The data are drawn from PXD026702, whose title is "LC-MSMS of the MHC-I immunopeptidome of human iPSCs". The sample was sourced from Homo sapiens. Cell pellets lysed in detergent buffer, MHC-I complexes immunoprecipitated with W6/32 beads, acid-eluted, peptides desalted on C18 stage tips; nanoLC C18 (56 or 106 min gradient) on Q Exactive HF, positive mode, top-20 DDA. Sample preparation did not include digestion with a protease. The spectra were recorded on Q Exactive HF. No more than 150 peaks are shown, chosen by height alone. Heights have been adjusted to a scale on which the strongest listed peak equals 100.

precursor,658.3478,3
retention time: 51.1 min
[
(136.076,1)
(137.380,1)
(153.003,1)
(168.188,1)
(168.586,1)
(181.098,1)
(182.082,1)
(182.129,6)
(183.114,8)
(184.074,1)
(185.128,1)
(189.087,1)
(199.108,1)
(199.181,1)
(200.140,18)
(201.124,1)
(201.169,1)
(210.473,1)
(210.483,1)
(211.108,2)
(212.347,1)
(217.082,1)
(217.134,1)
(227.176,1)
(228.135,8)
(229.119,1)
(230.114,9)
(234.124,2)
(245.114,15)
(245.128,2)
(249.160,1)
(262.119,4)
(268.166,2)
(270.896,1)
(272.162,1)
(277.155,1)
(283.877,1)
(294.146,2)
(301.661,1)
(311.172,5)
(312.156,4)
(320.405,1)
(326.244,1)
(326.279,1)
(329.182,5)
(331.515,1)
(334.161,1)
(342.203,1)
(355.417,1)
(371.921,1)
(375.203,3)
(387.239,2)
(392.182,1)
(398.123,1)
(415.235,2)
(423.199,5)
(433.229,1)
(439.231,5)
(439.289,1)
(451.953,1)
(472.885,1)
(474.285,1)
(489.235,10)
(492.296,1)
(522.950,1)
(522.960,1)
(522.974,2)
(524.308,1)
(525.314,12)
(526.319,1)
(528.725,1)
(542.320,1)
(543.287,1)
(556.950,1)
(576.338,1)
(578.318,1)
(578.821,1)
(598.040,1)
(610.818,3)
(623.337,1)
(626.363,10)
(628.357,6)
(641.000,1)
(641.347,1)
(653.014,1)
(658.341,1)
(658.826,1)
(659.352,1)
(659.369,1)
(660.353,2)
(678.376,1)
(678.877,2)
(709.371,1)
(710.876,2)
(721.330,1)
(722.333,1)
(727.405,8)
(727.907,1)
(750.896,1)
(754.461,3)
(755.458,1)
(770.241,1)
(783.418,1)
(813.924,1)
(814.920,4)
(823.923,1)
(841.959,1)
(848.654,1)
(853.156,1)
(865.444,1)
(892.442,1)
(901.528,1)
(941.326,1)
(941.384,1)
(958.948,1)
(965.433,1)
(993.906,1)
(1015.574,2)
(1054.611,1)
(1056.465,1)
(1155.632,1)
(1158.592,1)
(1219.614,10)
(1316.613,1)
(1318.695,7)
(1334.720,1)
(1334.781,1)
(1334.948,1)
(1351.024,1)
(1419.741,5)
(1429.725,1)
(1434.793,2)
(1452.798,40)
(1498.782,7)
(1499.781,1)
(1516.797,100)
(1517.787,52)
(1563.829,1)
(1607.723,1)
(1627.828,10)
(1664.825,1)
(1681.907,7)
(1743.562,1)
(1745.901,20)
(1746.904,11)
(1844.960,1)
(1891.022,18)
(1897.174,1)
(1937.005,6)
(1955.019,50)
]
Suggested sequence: QVTQPTVGM(+15.99)NFKTPRGPV
Probability correct: 99%
Modifications: oxidation on M9
Theoretical neutral mass: 1972.0200 Da
Matched intensity: 64%
Bonds covered: 12 of 17
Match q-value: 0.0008
Precursor neutral mass: 1972.022 Da
Order taken from the database: V7-M9, P14-R15, G16-V18
Matched peaks: 181.098 (int PT-H2O); 183.114 (int VT-H2O); 199.108 (int PT); 200.140 (a2); 201.124 (int VT); 211.108 (b2-NH3); 228.135 (b2); 230.114 (int TQ); 234.124 (int NF-CO); 262.119 (int NF); 272.162 (y3); 311.172 (b3-H2O); 312.156 (b3-NH3); 329.182 (b3); 439.231 (b4-H2O); 525.314 (y5); 526.319 (y5 iso1); 626.363 (y6); 754.461 (y7); 755.458 (y7 iso1); 813.924 (y15-H2O^2); 901.528 (y8); 1015.574 (y9); 1155.632 (y11-CH4SO); 1318.695 (y12); 1419.741 (y13); 1452.798 (y14-CH4SO); 1498.782 (y14-H2O); 1499.781 (y14-H2O iso1); 1516.797 (y14); 1517.787 (y14 iso1); 1627.828 (y15-NH3); 1681.907 (y16-CH4SO); 1745.901 (y16); 1746.904 (y16 iso1); 1844.960 (y17)